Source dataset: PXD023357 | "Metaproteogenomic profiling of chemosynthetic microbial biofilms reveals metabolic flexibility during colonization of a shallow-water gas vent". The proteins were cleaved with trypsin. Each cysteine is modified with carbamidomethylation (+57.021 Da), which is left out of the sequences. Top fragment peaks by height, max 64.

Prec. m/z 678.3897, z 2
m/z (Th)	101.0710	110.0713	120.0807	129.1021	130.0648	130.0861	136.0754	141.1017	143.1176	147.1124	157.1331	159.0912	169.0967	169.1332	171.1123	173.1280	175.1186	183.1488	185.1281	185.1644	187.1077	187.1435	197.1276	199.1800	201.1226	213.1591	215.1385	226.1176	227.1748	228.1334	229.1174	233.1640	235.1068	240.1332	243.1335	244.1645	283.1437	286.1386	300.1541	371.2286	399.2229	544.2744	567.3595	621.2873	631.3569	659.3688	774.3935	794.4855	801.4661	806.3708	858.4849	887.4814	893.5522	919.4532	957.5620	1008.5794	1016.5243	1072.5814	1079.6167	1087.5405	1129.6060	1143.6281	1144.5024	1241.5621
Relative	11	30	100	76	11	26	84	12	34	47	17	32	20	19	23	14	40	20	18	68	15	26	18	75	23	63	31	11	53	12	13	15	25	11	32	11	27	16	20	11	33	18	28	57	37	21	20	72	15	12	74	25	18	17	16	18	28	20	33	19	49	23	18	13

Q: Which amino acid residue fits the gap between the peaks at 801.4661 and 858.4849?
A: The gap comes to 57.0188. The residue that fits is glycine (G), residue mass 57.0215.

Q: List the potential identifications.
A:
1. VLADVGGLPM[Oxidation]VIR [high, 98%]

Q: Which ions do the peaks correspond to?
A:
858.4849,y(8)
794.4855,y(8)-64
185.1644,a(2)
213.1591,b(2)
175.1186,y(1)
631.3569,y(5)
399.2229,b(4)
1079.6167,y(11)-64
567.3595,y(5)-64
1143.6281,y(11)
300.1541,internal-LAD
1072.5814,y(10)
1008.5794,y(10)-64
893.5522,y(9)-64
286.1386,internal-ADV
957.5620,y(9)
801.4661,y(7)
228.1334,internal-GGL
371.2286,a(4)

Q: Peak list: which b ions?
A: b2 and b4.

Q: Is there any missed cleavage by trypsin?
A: None present.